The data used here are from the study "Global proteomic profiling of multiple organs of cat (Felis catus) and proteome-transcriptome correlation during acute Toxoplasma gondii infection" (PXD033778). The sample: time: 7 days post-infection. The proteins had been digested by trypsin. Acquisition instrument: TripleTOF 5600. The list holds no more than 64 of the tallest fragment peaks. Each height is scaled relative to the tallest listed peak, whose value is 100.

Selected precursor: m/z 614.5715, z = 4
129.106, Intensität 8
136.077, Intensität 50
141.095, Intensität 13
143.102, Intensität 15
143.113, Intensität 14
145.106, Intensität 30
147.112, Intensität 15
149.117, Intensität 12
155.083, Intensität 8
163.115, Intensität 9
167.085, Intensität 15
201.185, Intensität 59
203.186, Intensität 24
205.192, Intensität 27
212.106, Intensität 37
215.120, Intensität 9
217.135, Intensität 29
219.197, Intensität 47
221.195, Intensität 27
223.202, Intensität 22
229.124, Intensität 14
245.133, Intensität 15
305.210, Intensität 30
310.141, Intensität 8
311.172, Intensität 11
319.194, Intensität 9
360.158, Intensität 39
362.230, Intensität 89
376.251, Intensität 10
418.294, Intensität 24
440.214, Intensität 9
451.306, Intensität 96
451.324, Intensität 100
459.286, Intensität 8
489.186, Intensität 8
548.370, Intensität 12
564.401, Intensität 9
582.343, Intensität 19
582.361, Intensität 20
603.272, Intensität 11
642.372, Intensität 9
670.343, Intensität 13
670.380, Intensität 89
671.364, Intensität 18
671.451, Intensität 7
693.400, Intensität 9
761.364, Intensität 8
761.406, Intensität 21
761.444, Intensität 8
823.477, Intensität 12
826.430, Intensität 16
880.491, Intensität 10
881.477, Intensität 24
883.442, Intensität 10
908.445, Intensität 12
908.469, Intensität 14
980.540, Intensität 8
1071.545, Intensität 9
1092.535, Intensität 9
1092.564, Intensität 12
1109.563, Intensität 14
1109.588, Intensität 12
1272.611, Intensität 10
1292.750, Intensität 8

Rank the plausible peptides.
[+304.2054]-GPPNPNVEYIPFDEMK[+304.2054] (firm)

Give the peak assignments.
{"y(1)": 451.32, "b(4)": 670.38, "b(1)": 362.23, "immonium Y": 136.08, "internal-PFD": 360.16, "whole tag": 305.21, "b(6)": 881.48, "y(2)": 582.36, "y(4)": 826.43, "b(8)": 1109.59, "b(8)-NH3": 1092.56, "internal-PNV": 311.17, "internal-PNVEY": 603.27, "internal-PNVE": 440.21, "y(3)-H2O": 693.40, "b(2)": 459.29, "b(7)": 980.54}